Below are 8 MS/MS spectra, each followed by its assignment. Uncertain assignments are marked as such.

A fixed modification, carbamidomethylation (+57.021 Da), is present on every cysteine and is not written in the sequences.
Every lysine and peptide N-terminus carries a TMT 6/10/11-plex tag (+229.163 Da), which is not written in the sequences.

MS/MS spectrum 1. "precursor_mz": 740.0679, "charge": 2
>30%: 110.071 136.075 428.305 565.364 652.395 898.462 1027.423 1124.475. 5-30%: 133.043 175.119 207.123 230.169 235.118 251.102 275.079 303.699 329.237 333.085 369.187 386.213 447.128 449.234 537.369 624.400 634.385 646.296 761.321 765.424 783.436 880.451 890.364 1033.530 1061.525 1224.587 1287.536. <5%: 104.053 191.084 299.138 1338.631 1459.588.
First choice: not identified
Measured neutral mass: 1478.121 Da

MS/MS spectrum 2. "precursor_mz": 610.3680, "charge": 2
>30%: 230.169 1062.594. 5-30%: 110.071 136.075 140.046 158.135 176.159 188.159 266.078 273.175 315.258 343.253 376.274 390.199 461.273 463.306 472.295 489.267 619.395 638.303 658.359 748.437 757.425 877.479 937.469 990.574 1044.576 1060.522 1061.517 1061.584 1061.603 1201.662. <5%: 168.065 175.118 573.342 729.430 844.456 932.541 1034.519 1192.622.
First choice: IEEGVSK
Assignment confidence: strong, 90%
Other possibilities: -
Explained intensity: 49% | Taxon: Nematostella vectensis | Measured neutral mass: 1218.721 Da
Matched peaks: whole tag 230.169, a1 315.258, b1 343.253, y1 376.274, y2 463.306, b2 472.295, a3 573.342, y4 619.395, b4 658.359, a5 729.430, y5 748.437, b5 757.425, b6 844.456, y6 877.479

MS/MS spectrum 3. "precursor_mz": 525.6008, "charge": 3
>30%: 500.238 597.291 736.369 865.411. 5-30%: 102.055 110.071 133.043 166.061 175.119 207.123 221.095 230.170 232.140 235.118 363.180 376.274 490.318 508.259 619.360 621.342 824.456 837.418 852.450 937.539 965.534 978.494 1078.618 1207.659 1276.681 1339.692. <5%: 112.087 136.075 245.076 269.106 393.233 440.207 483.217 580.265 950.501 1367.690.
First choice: YDIDELPHMGR
Assignment confidence: very strong, 99%
Other possibilities: -
Explained intensity: 75% | Taxon: Nematostella vectensis | Measured neutral mass: 1573.781 Da
Matched peaks: imm E 102.055, imm H 110.071, imm R-NH3 112.087, imm Y 136.075, y1 175.119, internal PH-CO 207.123, whole tag 230.170, y2 232.140, internal PH 235.118, internal DE 245.076, internal HM 269.106, y3 363.180, b1 393.233, y4-NH3 483.217, y4 500.238, b2 508.259, y5-NH3 580.265, y5 597.291, b3 621.342, b4 736.369, a5 837.418, b5 865.411, a6 950.501, b6 978.494

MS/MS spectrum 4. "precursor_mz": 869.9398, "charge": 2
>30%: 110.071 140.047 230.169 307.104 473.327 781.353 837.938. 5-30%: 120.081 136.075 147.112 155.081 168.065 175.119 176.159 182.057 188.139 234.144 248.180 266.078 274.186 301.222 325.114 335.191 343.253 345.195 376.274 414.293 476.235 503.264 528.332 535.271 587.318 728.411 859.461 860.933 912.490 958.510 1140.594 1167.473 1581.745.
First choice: unassigned
Measured neutral mass: 1737.865 Da

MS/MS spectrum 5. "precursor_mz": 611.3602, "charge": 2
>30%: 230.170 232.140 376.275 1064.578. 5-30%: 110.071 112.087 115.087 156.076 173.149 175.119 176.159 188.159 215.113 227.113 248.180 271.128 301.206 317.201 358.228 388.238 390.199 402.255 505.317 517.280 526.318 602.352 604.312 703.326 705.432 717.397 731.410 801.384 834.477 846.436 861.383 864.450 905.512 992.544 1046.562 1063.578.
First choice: ATITDDK
Assignment confidence: moderate, 65%
Other possibilities: another sequence or form, very weak, 35%
Measured neutral mass: 1220.706 Da
Matched peaks: whole tag 230.170, b1 301.206, y1 376.275, b2 402.255, parent-H2O++ 602.352, b5 731.410, b6 846.436

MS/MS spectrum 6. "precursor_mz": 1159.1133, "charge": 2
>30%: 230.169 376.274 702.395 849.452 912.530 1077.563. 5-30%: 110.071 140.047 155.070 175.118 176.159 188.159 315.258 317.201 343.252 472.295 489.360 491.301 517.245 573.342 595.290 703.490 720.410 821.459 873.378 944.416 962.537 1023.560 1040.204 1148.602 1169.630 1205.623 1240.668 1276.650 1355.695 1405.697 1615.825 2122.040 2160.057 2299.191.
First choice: no peptide assigned
Measured neutral mass: 2316.212 Da

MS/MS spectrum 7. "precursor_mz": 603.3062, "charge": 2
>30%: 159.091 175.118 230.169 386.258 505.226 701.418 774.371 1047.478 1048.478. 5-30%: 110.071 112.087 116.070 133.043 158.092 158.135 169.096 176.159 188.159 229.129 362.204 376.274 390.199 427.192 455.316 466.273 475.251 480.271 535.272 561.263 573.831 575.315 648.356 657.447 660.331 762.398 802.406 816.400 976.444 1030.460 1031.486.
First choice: CGNVNWAR
Assignment confidence: moderate, 75%
Other possibilities: another sequence or form, very weak, 25%
Measured neutral mass: 1204.598 Da
Matched peaks: imm R-NH3 112.087, imm C(cam) 133.043, y1-NH3 158.092, imm W 159.091, y1 175.118, y2-NH3 229.129, whole tag 230.169, a1 362.204, b1 390.199, b3 561.263, b4 660.331, b5 774.371, y7 816.400, b7 1031.486

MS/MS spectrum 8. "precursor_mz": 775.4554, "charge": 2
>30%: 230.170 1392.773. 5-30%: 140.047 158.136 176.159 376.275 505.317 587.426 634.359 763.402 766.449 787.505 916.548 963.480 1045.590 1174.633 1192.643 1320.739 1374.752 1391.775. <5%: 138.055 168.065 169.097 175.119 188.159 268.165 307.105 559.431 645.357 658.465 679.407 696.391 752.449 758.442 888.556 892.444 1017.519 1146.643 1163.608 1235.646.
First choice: KAEEEEK
Assignment confidence: strong, 95%
Other possibilities: -
Explained intensity: 40% | Measured neutral mass: 1548.896 Da
Matched peaks: whole tag 230.170, y1 376.275, y2 505.317, a1 559.431, b1 587.426, y3 634.359, b2 658.465, y4 763.402, parent-H2O++ 766.449, b3 787.505, a4 888.556, y5 892.444, b4 916.548, y6 963.480, b5 1045.590, a6 1146.643, b6 1174.633

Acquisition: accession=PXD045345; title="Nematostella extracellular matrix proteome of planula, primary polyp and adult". organism=Nematostella vectensis. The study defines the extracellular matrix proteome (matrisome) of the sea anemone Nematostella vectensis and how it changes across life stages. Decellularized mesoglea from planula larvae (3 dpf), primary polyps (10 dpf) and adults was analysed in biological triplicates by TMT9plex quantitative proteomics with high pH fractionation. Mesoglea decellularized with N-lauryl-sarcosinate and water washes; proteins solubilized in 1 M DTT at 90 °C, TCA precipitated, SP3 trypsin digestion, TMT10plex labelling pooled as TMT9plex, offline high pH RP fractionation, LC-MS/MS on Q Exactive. Peptides were produced with trypsin as the protease. The mass spectrometer used for acquisition was Q Exactive.